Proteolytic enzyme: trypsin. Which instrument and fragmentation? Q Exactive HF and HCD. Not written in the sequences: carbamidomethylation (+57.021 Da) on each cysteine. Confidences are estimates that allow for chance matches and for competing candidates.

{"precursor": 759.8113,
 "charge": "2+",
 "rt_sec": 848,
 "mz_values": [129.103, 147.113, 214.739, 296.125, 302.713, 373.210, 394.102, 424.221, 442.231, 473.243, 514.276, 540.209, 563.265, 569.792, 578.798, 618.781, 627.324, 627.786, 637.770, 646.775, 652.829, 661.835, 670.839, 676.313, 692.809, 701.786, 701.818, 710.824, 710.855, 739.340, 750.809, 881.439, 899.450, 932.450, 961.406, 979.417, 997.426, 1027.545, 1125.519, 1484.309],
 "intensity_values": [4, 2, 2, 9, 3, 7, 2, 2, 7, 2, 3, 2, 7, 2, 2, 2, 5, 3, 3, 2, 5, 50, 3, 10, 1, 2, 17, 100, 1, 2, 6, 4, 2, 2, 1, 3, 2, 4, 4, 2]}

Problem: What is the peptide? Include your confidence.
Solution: S(ph)PEKEEAKS(ph)PEK (prob. 99%)

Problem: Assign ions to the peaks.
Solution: 129.103 [y1-H2O] | 147.113 [y1] | 296.125 [b3-H3PO4] | 373.210 [y3] | 394.102 [b3] | 424.221 [b4-H3PO4] | 442.231 [y4-H3PO4] | 514.276 [y9-H3PO4++] | 540.209 [y4] | 563.265 [y9++] | 578.798 [y10-H3PO4++] | 618.781 [y10-H2O++] | 627.324 [y11-H3PO4++] | 627.786 [y10++] | 637.770 [b11-H3PO4++] | 676.313 [y11++] | 710.824 [precursor-H3PO4++] | 739.340 [y6] | 750.809 [precursor-H2O++] | 881.439 [b8-H3PO4] | 899.450 [y8-H3PO4] | 961.406 [b8-H2O] | 979.417 [b8] | 997.426 [y8] | 1027.545 [y9-H3PO4] | 1125.519 [y9]

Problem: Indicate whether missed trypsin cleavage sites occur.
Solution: 2 found, after K4 and K8.

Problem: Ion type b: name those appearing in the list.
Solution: b3 and b8.